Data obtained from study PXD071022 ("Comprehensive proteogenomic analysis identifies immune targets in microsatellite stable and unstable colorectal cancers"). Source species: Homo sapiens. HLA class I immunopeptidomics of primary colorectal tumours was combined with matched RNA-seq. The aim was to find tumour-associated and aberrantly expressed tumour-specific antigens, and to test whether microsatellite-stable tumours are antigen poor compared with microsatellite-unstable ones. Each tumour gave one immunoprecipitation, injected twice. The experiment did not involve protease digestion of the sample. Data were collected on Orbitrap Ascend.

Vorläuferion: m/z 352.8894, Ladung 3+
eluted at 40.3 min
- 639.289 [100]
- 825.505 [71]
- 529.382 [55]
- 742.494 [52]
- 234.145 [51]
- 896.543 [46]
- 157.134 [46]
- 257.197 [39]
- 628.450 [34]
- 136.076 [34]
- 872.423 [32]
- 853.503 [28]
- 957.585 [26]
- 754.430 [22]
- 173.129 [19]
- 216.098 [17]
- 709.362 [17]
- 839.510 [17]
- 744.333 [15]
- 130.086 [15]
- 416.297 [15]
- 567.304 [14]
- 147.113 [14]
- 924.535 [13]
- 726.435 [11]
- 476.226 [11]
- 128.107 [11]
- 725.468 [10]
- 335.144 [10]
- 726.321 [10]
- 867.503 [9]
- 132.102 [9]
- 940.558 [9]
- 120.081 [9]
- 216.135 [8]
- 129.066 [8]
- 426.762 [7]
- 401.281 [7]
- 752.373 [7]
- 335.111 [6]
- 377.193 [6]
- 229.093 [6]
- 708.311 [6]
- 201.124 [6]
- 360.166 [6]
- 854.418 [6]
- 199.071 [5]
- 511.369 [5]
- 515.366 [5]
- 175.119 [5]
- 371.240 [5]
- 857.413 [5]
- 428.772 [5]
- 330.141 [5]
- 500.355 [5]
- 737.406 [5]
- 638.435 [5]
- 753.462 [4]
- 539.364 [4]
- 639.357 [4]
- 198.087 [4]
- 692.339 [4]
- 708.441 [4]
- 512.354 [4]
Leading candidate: VTNNVIRLK, 99%
Modified residues: none
Error: +1.2 ppm
Intensity explained: 27%
Precursor neutral mass: 1055.646 Da
Matched peaks: 147.113 = y1, 416.297 = y3, 529.382 = y4, 628.450 = y5, 742.494 = y6, 428.772 = y7 2+, 957.585 = y8, 201.124 = b2, 130.086 = y1-NH3, 511.369 = y4-H2O, 512.354 = y4-NH3, 725.468 = y6-NH3, 839.510 = y7-NH3, 940.558 = y8-NH3, 173.129 = a2, 330.141 = TNN internal